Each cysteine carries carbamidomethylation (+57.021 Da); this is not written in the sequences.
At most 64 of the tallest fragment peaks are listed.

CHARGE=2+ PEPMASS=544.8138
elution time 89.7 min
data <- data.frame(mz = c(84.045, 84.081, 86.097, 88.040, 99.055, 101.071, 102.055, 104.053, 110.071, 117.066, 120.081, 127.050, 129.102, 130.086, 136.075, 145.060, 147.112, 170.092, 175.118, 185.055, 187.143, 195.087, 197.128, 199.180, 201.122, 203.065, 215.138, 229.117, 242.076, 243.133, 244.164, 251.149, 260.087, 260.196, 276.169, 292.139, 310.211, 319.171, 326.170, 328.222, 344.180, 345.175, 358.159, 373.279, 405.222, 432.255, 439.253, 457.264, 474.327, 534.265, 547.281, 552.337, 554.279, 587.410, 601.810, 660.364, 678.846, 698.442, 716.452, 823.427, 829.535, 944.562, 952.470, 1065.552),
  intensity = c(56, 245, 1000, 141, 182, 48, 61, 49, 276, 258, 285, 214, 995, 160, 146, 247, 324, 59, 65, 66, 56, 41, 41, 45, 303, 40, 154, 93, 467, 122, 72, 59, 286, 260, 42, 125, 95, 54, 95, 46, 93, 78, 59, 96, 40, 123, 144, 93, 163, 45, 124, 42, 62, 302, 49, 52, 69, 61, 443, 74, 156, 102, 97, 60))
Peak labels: 147.11: y1 +K | 260.20: y2 +I | 373.28: y3 +I | 474.33: y4 +T | 587.41: y5 +L | 716.45: y6 +E | 829.54: y7 +L | 944.56: y8 +D | 145.06: b2 +GS | 260.09: b3 +D | 129.10: y1-H2O | 130.09: y1-NH3 | 698.44: y6-H2O | 127.05: b2-H2O | 242.08: b3-H2O | 117.07: a2 | 185.06: internal SD-H2O | 187.14: internal LT-CO | 197.13: internal LT-H2O | 201.12: internal DL-CO | 203.07: internal SD | 215.14: internal LT | 229.12: internal DL | 243.13: internal LE | 310.21: internal LTI-H2O | 326.17: internal ELT-H2O | 328.22: internal LTI | 344.18: internal ELT | 358.16: internal DLE | 457.26: internal LELT | 84.05: immonium E-H2O | 84.08: immonium K-NH3 | 86.10: immonium L/I | 88.04: immonium D | 102.06: immonium E
Potential peptides:
- GSDLELTIIK 99%
Mass error: +0.5 ppm; Matched intensity: 74%; Bonds covered: 8 of 9; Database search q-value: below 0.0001; Protein's organism: Sparus aurata; Order not fixed by the main ion series: G1-S2
Probably mixed in: FKPGHLEYIDISGR [z=3] - 175.12: y1 | 276.17: b2 | 319.17: y3 | 432.26: y4 | 547.28: y5 | 660.36: y6 | 823.43: y7 | 952.47: y8 | 1065.55: y9

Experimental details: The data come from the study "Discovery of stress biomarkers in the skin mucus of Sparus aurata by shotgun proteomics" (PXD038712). Source organism: Sparus aurata. Experimental condition: material: skin mucus; treatment: hypoxia. Digestion protease: trypsin. Mass spectrometer: Q Exactive.